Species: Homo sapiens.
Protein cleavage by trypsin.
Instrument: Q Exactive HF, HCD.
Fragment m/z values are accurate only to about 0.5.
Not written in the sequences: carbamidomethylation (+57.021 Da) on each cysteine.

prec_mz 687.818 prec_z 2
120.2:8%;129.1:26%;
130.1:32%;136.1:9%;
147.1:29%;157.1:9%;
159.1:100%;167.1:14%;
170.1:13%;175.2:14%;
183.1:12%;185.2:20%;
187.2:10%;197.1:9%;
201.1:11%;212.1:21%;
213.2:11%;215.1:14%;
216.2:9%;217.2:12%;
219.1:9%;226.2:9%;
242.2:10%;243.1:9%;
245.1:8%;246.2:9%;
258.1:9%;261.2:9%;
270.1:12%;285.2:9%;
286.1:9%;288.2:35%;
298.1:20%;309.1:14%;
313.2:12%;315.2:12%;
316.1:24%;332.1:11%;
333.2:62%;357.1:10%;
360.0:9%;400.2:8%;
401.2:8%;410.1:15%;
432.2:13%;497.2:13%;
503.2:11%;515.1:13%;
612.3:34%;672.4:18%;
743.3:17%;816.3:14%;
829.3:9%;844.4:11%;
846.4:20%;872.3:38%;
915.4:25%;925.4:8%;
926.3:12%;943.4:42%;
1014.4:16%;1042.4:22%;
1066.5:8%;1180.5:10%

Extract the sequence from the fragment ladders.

The precursor sits at m/z 687.818 with charge 2+, so the neutral mass is 1373.621 Da.

Here is the y series, read from the C-terminus and starting from water plus a proton (19.018):
y1 147.1: +128.1 = K/Q
y2 333.2: +186.1 = W
y3 432.2: +99.0 = V
y4 503.2: +71.0 = A
y ion 1066.5: +563.3 = residues not identified by this step
y ion 1180.5: +114.0 = N
Whole peptide (MH+) minus the last y ion: 194.1 = tentatively G + H, or P + P, order unknown

From a start of one proton (1.007), the b ions read from the N-terminal end:
b ion 309.1: +308.1 = residues not identified by this step
b ion 410.1: +101.0 = T
b ion 497.2: +87.1 = S
b ion 612.3: +115.1 = D
b ion 743.3: +131.0 = M
b ion 872.3: +129.0 = E
b ion 943.4: +71.1 = A
b ion 1042.4: +99.0 = V
Last b -> MH+ - H2O (whole peptide): 314.2 = tentatively K/Q + W, order unknown

So far the sequence reads [194.1]NTSDMEAVW(K/Q), with masses in place of the unread parts.

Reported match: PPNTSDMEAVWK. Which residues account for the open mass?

PP accounts for the 194.1 gap (calc. 194.106).
The whole peptide comes to 1373.629 Da, against 1373.621 measured.

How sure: very strong, 99%
What each peak is: 147.1 y(1), 333.2 y(2), 432.2 y(3), 503.2 y(4), 1066.5 y(9), 1180.5 y(10), 309.1 b(3), 410.1 b(4), 497.2 b(5), 612.3 b(6), 743.3 b(7), 872.3 b(8), 943.4 b(9), 1042.4 b(10), 129.1 y(1)-H2O, 130.1 y(1)-NH3, 315.2 y(2)-H2O, 316.1 y(2)-NH3, 925.4 b(9)-H2O, 926.3 b(9)-NH3, 167.1 a(2), 915.4 a(9), 1014.4 a(10), 159.1 immonium W